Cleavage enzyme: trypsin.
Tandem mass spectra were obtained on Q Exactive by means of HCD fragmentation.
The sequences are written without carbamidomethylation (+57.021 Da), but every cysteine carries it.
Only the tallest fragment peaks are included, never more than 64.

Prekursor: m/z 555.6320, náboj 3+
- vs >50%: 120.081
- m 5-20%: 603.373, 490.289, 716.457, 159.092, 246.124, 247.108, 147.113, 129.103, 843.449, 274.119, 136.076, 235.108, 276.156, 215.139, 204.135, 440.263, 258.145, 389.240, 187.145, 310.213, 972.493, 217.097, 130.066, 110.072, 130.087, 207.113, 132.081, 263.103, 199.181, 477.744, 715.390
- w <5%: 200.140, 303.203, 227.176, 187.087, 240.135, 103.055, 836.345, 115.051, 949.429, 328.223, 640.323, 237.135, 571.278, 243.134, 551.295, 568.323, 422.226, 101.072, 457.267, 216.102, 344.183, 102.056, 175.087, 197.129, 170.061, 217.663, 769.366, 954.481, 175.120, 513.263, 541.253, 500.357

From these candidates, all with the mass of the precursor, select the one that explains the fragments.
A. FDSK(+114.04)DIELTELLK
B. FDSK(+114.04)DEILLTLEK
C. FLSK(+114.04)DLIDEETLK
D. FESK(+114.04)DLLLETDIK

Candidate B, FDSK(+114.04)DEILLTLEK. Matches among the b and y ions: 6 for A, 9 for B, 2 for C and 1 for D.

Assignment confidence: confident, 99%
Interpreted peaks: 147.113 = y1, 276.156 = y2, 389.240 = y3, 490.289 = y4, 603.373 = y5, 716.457 = y6, 263.103 = b2, 836.345 = b6, 949.429 = b7, 129.103 = y1-H2O, 130.087 = y1-NH3, 258.145 = y2-H2O, 237.135 = y4-NH3++, 235.108 = a2, 187.145 = LT-CO internal, 197.129 = LT-H2O internal, 199.181 = IL-CO internal, 215.139 = LT internal, 227.176 = IL internal, 243.134 = EI internal, 310.213 = LLT-H2O internal, 328.223 = LLT internal, 344.183 = TLE internal, 457.267 = LTLE internal, 102.056 = imm. E, 120.081 = imm. F